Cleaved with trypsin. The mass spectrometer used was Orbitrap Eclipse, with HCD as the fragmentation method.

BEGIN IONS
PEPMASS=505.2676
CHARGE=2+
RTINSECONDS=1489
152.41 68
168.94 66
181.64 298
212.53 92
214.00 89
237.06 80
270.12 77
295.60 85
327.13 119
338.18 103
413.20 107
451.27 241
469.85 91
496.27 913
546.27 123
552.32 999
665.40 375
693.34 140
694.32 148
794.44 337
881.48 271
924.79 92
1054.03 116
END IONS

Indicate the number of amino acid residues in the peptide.
A total of 8 residues.

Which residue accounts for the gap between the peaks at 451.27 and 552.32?
A difference of 101.05 is observed; it matches threonine (T), residue mass 101.05.

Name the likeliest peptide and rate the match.
QSEITLYR
Certainty: 0.99

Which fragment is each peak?
552.32 y4, 496.27 p-18^2, 665.40 y5, 794.44 y6, 881.48 y7, 451.27 y3, 327.13 b3-18, 338.18 y2

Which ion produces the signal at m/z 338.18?
You are looking at y2 at m/z 338.18, which corresponds to the last 2 residues (YR), charge 1+.

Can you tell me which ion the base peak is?
The signal at m/z 552.32 is annotated y4: the last 4 residues (TLYR), charge 1+.

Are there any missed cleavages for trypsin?
It has none.

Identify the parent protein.
Carboxypeptidase Y-deficient protein 8 (PEP8, P40335), residues 370 to 377.